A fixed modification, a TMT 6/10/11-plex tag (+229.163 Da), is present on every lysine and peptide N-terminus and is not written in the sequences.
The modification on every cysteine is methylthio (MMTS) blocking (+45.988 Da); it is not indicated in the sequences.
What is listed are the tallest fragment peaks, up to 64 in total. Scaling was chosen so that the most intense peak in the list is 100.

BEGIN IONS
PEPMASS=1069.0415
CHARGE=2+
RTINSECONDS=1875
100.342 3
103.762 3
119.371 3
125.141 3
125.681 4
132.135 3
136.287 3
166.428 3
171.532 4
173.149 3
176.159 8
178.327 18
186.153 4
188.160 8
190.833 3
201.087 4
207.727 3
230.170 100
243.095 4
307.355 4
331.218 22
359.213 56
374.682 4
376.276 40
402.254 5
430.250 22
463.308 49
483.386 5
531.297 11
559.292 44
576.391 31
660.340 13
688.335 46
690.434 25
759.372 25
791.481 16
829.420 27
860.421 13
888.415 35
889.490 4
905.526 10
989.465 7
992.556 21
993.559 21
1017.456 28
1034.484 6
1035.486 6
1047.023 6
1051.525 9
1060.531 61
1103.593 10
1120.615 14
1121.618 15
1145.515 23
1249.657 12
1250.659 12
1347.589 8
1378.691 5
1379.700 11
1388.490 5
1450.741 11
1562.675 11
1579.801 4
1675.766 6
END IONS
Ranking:
- Q[Deamidated]AEEAEEQSNTNLSK, probability 99%
Theoretical neutral mass: 2136.0588 Da
Mass error: +4.5 ppm
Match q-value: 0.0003
Source protein: Myosin-2 (Myh2, G3UW82)
Observed mass: 2136.068 Da
Explained peaks:
- y1, 376.276
- y2, 463.308
- y3, 576.391
- y4, 690.434
- y5, 791.481
- y6, 905.526
- y7, 992.556
- y8, 1120.615
- y9, 1249.657
- y10, 1378.691
- b1, 359.213
- b2, 430.250
- b3, 559.292
- b4, 688.335
- b5, 759.372
- b6, 888.415
- b7, 1017.456
- b8, 1145.515
- y8-NH3, 1103.593
- a1, 331.218
- a2, 402.254
- a3, 531.297
- a4, 660.340
- a6, 860.421
- a7, 989.465
- precursor-NH3^2+, 1060.531
- int AE, 201.087
- tag ion, 230.170
- y7 13C, 993.559
- y8 13C, 1121.618
- y9 13C, 1250.659

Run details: The sample material stems from Mus musculus. Conditions of this sample: strain: C57BL/6J; material: quadriceps muscle; extract: TiO2 phosphopeptide enrichment (acetyl-lysine flow-through); sex: male; mixed groups: young, aged, aged + Corylin, pooled reference. Protein cleavage by trypsin. Instrument used: Orbitrap Fusion Lumos.